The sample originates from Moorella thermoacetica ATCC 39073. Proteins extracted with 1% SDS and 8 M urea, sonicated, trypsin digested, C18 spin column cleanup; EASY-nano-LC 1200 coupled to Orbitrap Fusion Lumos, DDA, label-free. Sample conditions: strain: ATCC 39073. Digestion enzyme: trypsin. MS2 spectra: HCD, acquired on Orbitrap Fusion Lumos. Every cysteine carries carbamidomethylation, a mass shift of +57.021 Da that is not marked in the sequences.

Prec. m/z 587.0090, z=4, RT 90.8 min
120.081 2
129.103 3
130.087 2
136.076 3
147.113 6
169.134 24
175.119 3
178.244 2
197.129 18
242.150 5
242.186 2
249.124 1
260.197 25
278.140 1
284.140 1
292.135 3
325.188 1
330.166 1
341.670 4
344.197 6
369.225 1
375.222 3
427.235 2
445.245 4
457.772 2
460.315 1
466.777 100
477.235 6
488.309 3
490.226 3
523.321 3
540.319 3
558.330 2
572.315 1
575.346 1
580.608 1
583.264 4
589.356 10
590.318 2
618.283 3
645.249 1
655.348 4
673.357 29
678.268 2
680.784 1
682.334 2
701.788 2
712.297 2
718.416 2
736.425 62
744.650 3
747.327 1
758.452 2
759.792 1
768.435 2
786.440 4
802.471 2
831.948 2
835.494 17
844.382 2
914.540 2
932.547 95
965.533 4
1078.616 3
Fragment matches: 175.119 [y1 +R] | 490.226 [y4 +DAE] | 618.283 [y6 +GA] | 747.327 [y7 +E] | 844.382 [y8 +P] | 678.268 [y12^2] | 759.792 [y13^2 +Y] | 369.225 [a3] | 136.076 [imm(Y)]
Assignment: LPWVETTYMENVPEGADAER with a potassium ion in place of a proton (+37.956 Da) (unlocalised) (confidence 0.40)